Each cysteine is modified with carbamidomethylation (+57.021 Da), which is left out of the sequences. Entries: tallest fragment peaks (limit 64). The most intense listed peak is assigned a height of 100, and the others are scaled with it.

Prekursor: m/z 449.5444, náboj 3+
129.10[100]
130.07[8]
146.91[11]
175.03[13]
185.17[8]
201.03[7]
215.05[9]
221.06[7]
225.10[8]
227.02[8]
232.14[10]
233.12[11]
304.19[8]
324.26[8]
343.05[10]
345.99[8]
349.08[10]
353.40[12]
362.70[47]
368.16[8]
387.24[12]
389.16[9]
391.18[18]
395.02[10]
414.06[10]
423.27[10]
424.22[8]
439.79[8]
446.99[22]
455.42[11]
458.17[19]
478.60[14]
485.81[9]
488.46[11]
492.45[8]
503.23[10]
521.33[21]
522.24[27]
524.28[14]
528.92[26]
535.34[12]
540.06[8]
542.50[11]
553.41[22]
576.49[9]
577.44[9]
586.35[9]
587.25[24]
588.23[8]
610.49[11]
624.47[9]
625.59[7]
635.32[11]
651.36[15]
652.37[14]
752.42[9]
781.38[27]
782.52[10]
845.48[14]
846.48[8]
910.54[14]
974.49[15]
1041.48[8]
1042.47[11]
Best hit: LKMEGHEAM[Oxidation]ER
P(correct): 0.99
Modifications: oxidation on M9; Molecular formula: C54H91N17O19S2; Calculated monoisotopic mass: 1345.6119 Da; Mass error: -0.4 ppm; Share of listed intensity explained: 23%; Bonds covered: 8 of 10; Protein: Transcriptional repressor p66-beta (GATAD2B, Q8WXI9); Protein positions: 32-42; Species: Homo sapiens; Stretches of unproven order: L1-K2, A8-M9
Peak labels: y1 at 175.03, b2-NH3 at 225.10, b6(3+) at 233.12, y2 at 304.19, b6(2+) at 349.08, y6(2+) at 395.02, y7(2+) at 423.27, b8-H2O(2+) at 439.79, y4 at 522.24, y9(2+) at 553.41, b10(2+) at 587.25, y5 at 651.36, y7 at 845.48, y7 isotope at 846.48, y8 at 974.49

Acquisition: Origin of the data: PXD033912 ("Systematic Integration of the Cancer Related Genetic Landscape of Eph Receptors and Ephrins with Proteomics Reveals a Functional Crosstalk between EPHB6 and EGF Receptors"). Sample: Homo sapiens. The sample: strain: HEK293 Flp-In T-REx; material: cells; extract: streptavidin pulldown (BioID). For these measurements the instrument was Orbitrap Fusion. MS2 resolution: low (0.5 m/z tolerance).